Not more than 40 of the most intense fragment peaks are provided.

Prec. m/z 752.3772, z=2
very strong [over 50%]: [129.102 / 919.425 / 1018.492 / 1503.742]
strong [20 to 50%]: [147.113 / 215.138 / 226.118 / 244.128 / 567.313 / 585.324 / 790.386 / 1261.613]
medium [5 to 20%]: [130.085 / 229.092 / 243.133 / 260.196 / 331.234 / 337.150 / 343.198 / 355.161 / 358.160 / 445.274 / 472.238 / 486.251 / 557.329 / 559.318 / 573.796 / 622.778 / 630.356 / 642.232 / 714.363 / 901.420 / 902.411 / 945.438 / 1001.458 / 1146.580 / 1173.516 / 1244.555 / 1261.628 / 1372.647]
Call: LEDKVEC[Carbamidomethyl]ANNALK [near certain]
Mods: carbamidomethylation on C7
Formula: C62H106N18O23S
Mass error: -0.0 ppm
Intensity explained: 90%
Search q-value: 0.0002
Neutral mass: 1502.740 Da
Peak annotations:
129.102,y1-H2O
130.085,y1-NH3
147.113,y1
215.138,a2
229.092,internal NN
243.133,b2
244.128,internal DK
260.196,y2
331.234,y3
343.198,internal DKV
358.160,b3
445.274,y4
472.238,internal EDKV
486.251,b4
557.329,a5
559.318,y5
567.313,b5-H2O
573.796,y10 2+
585.324,b5
622.778,b11 2+
630.356,y6
714.363,b6
790.386,y7
901.420,y8-H2O
902.411,y8-NH3
919.425,y8
945.438,b8
1001.458,y9-NH3
1018.492,y9
1146.580,y10
1173.516,b10
1244.555,b11
1261.628,y11
1372.647,y12-H2O
1503.742,p

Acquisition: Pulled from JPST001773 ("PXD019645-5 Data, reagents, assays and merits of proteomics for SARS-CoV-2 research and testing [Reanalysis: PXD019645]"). The proteins were cleaved with trypsin. Measurements were performed with Orbitrap Fusion Lumos as the instrument.